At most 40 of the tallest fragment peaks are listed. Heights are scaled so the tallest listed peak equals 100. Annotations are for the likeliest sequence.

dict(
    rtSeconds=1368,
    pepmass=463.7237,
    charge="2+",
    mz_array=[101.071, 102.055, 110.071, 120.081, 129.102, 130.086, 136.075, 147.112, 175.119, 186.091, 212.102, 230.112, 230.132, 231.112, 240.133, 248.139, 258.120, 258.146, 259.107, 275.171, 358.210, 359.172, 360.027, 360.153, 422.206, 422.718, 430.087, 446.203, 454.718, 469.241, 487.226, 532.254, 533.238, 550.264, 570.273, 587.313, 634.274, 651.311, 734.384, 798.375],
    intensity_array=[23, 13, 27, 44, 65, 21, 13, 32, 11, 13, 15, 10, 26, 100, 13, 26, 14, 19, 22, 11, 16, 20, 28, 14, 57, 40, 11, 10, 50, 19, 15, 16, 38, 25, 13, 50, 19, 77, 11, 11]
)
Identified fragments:
651.311 y5
129.102 y1-H2O
422.206 y3
587.313 y5-CH4SO
454.718 prec-H2O++
120.081 F immonium
533.238 y4-NH3
147.112 y1
248.139 a2
550.264 y4
101.071 a1
259.107 b2-NH3
130.086 y1-NH3
359.172 b3-H2O
258.146 y2-NH3
532.254 y4-H2O
358.210 y3-CH4SO
487.226 b4-H2O
212.102 int TQ-H2O
258.120 b2-H2O
360.153 b3-NH3
734.384 y6-CH4SO
798.375 y6
275.171 y2
230.112 int TQ
What it could be:
  QFTQM(ox)QK	0.99
PTMs: oxidation on M5
Calculated monoisotopic mass: 925.4328 Da
Error: +0.1 ppm
Intensity explained: 66%
Bond coverage: 6 of 6
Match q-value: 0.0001

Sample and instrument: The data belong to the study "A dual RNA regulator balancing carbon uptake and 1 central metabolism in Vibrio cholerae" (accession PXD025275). Sample species: Vibrio cholerae O1 biovar El Tor str. N16961. Sample conditions: material: cell lysate immunoprecipitate; genotype: wild type with SPA-tagged vcdP over-expression plasmid; treatment: anti-FLAG pull-down; medium: LB; time: mid-log phase. Enzymatic digestion was performed using trypsin. Fragmentation was carried out by HCD, with Q Exactive Plus as the instrument.